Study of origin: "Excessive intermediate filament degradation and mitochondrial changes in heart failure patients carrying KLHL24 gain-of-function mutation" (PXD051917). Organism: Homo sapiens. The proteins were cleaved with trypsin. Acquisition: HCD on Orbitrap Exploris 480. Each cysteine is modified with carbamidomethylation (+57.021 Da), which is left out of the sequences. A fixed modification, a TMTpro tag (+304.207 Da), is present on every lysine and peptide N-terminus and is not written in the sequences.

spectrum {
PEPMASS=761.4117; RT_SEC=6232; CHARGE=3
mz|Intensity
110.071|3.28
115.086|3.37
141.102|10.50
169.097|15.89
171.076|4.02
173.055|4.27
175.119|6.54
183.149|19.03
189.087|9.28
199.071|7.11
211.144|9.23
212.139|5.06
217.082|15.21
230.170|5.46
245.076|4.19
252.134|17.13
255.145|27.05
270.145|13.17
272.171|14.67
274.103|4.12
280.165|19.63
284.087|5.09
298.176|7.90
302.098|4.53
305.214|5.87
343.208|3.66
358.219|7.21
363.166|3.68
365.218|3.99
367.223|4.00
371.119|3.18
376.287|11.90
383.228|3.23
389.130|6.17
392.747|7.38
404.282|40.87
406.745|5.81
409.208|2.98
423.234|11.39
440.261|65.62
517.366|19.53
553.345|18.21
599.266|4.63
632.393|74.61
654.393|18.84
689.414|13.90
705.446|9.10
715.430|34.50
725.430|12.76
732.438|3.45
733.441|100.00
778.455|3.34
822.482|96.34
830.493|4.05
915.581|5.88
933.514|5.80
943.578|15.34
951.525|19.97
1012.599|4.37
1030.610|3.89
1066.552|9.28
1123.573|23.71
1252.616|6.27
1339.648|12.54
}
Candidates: {"VLDTPLSEGDEPATLPAPR": 0.99}
Modifications: only the fixed ones
Chemical formula: C94[13C]7H165N23[15N]2O34
Mass error: +0.3 ppm
Share of listed intensity explained: 92%
Backbone bonds with an ion: 18 of 18
Protein match: Isoform 2 of Spectrin beta chain, erythrocytic (SPTB, P11277-2)
Protein's organism: Homo sapiens
Observed mass: 2281.213 Da
Residues whose order the peaks leave open: none
Assignments: y1 (175.119); y2 (272.171); y3 (343.208); y4 (440.261); y5 (553.345); y6 (654.393); y7 (725.430); y8 (822.482); y9 (951.525); y10 (1066.552); y11 (1123.573); y12 (1252.616); y13 (1339.648); b1 (404.282); b2 (517.366); b3 (632.393); b4 (733.441); b5 (830.493); b6 (943.578); b7 (1030.610); y2-NH3 (255.145); y4-NH3 (423.234); y9-H2O (933.514); b4-H2O (715.430); b7-H2O (1012.599); a1 (376.287); a4 (705.446); a6 (915.581); int. PA-CO (141.102); int. PA (169.097); int. GD (173.055); int. PL-CO (183.149); int. DT-CO (189.087); int. DT-H2O (199.071); int. PL (211.144); int. DT (217.082); int. DE (245.076); int. PAT-H2O (252.134); int. PAT (270.145); int. SEG (274.103); int. PLS-H2O (280.165); int. EGD-H2O (284.087); int. PLS (298.176); int. EGD (302.098); int. PATL (383.228); int. SEGD (389.130); int. PLSEGD (599.266); intact tag (305.214)